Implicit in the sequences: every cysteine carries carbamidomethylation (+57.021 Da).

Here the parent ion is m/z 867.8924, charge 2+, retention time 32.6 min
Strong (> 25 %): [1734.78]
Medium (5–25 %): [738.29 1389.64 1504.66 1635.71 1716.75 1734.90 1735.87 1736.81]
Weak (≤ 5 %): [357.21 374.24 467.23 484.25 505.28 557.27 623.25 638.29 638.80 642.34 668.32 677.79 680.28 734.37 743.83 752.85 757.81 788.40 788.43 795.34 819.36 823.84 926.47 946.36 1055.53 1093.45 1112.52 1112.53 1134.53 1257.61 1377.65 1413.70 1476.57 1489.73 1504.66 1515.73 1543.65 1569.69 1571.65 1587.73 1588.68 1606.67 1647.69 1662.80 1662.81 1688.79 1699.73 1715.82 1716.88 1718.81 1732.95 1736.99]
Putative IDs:
* VMDNYGEHFHMNIK	near certain, 99%
Mods: none; Elemental formula: C76H111N21O22S2; Theoretical neutral mass: 1733.7654 Da; Mass error: +2.8 ppm; Explained intensity: 60%; Cleavages seen: 13 of 13; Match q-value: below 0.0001; From protein: GMP synthase [glutamine-hydrolyzing] (guaA, A0A3M7LCH9); Position in protein: 258-271
Peak assignments: 357.21 = y3-NH3 | 374.24 = y3 | 505.28 = y4 | 623.25 = b5 | 638.29 = y10++ | 638.80 = y10++ 13C | 642.34 = y5 | 680.28 = b6 | 738.29 = b12++ | 743.83 = y12-H2O++ | 926.47 = y7 | 946.36 = b8 | 1055.53 = y8 | 1093.45 = b9 | 1112.53 = y9 | 1389.64 = y11 | 1504.66 = y12 | 1571.65 = b13-NH3 | 1588.68 = b13 | 1635.71 = y13 | 1734.78 = parent

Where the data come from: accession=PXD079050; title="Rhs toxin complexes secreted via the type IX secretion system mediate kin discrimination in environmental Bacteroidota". Taxon: Chryseobacterium nematophagum. Experimental condition: material: culture supernatant (secreted proteins); time: overnight culture; extract: TCA precipitation. The protease used was trypsin. Spectra from timsTOF HT.